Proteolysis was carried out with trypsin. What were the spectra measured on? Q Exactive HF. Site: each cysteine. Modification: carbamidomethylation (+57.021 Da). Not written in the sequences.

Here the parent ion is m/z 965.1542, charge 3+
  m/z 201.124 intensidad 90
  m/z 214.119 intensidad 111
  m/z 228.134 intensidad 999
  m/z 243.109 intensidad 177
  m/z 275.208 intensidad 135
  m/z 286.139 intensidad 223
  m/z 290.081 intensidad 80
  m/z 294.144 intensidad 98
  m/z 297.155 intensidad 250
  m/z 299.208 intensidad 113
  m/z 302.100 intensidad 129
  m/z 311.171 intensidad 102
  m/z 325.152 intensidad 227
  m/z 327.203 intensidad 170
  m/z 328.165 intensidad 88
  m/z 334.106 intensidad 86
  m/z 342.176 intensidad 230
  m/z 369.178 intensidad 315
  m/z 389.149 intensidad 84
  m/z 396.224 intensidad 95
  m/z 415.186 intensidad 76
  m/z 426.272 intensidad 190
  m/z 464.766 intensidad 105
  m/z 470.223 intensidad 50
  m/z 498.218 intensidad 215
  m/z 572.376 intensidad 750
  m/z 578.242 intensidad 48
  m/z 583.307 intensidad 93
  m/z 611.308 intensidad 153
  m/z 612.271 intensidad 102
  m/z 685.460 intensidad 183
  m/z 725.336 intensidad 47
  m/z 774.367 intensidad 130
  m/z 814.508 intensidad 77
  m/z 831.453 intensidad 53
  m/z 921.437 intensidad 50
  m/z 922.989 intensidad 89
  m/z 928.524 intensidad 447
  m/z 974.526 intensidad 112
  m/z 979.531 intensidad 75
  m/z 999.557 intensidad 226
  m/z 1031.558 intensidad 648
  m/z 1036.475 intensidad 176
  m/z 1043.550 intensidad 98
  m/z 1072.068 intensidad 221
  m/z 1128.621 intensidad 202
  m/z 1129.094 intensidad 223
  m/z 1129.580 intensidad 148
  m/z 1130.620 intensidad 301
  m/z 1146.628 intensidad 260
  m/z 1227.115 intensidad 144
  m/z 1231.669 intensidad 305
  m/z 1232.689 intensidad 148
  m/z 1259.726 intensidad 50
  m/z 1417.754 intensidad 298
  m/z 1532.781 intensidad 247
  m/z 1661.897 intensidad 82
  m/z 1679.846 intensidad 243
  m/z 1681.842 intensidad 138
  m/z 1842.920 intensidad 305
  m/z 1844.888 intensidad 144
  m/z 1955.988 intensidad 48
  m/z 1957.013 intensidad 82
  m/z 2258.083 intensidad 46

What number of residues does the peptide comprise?
26 residues long.

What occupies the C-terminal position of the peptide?
Lysine, symbol K.

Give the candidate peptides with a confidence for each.
GAVVNPVGDEIYFDWTVGCELPSLKK
Conf.: very high

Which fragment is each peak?
- internal TV, 201.124
- internal VN, 214.119
- b3+, 228.134
- y2+, 275.208
- internal CE, 290.081
- a4+, 299.208
- internal GDE, 302.100
- internal VNP, 311.171
- b4+, 327.203
- internal PVGD, 369.178
- internal PSLK, 426.272
- internal PVGDE, 498.218
- y5+, 572.376
- internal PVGDEI, 611.308
- y6+, 685.460
- y7+, 814.508
- b10-NH3+, 921.437
- y8+, 974.526
- y9+, 1031.558
- y10+, 1130.620
- y21++, 1227.115
- y11+, 1231.669
- y12+, 1417.754
- y13+, 1532.781
- y14+, 1679.846
- y15+, 1842.920
- b17-H2O+, 1844.888
- y16+, 1955.988

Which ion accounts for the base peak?
Assignment for m/z 228.134: b3+, i.e. the first 3 residues (GAV), charge 1+.

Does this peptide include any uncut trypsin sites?
1, C-terminal to K25.